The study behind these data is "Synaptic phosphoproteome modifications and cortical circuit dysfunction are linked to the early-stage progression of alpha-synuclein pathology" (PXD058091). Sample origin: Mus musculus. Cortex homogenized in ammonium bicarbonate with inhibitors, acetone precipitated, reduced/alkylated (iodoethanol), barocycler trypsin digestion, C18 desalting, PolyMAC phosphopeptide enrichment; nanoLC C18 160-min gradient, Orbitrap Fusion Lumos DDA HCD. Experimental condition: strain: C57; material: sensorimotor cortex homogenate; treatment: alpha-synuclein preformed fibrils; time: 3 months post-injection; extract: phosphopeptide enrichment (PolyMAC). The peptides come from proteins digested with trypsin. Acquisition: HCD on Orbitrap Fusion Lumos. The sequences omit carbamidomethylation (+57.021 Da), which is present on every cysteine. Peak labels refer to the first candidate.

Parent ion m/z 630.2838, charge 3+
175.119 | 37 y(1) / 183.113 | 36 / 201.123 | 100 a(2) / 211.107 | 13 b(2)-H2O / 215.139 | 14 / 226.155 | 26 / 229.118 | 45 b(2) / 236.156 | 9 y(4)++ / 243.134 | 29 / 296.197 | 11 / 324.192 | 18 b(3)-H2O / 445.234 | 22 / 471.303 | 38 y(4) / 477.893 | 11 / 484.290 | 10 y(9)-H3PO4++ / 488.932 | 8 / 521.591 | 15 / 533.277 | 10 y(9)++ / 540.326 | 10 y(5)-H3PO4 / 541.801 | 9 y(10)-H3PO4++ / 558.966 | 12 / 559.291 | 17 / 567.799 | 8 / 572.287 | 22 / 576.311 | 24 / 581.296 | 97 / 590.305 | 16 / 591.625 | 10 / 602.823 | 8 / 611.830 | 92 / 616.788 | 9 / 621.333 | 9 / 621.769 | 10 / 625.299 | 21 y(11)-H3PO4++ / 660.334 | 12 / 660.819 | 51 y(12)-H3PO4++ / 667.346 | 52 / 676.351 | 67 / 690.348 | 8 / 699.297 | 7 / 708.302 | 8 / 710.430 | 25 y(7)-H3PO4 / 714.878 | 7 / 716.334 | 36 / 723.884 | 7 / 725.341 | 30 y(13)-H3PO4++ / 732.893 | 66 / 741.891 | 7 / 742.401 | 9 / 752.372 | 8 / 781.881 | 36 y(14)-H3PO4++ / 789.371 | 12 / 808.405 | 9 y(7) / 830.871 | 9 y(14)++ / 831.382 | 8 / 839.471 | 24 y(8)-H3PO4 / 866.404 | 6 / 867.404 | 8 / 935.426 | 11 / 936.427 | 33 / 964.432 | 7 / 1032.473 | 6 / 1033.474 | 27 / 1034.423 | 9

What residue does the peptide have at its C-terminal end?
Arginine (R).

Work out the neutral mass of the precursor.
1887.830 Da [(m/z − 1.00728) × 3].

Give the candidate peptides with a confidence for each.
EVIEAS[Phospho]DKEGLS[Phospho]PAKR
Match confidence: 90%